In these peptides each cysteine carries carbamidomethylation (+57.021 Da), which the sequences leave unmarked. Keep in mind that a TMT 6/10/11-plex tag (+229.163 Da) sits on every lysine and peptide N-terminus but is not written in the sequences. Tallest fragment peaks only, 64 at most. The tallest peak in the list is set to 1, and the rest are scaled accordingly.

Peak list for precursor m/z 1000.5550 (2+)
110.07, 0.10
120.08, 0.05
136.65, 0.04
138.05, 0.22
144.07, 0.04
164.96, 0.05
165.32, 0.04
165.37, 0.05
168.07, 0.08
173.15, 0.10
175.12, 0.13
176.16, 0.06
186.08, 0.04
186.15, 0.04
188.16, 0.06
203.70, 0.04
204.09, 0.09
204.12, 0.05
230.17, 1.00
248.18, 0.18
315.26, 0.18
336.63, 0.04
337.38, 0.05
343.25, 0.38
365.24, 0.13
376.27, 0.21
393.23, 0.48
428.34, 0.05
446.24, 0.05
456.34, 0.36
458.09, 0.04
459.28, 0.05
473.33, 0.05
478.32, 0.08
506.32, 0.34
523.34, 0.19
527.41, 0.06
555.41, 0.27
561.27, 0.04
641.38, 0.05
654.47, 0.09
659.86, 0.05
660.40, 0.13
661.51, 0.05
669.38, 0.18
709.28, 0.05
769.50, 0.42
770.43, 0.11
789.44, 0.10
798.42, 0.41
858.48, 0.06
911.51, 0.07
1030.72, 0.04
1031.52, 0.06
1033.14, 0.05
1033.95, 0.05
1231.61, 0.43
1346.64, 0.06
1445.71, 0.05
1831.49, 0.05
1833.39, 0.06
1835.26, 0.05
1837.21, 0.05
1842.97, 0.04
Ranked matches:
#1 LLVVDPETDEHFK (99%)
Formula: C86[13C]8H148N18[15N]2O27; Precursor error: -3.9 ppm; Share of listed intensity explained: 55%; Bond coverage: 9 of 12
Marked peaks:
110.07,H immonium
120.08,F immonium
230.17,whole tag
315.26,a1
343.25,b1
376.27,y1
428.34,a2
456.34,b2
506.32,y2-NH3
523.34,y2
527.41,a3
555.41,b3
654.47,b4
660.40,y3
709.28,int(PETDEH)
769.50,b5
789.44,y4
1231.61,y8
1346.64,y9
1445.71,y10

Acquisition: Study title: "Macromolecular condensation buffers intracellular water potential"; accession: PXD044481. Organism: Mus musculus. Recorded for this sample: material: primary lung fibroblasts; tmt channels: control, hypoosmotic, hyperosmotic, low temperature, high temperature (duplicates) mixed in one run. Digest: trypsin. The measurements used Q Exactive as the mass spectrometer and HCD for fragmentation.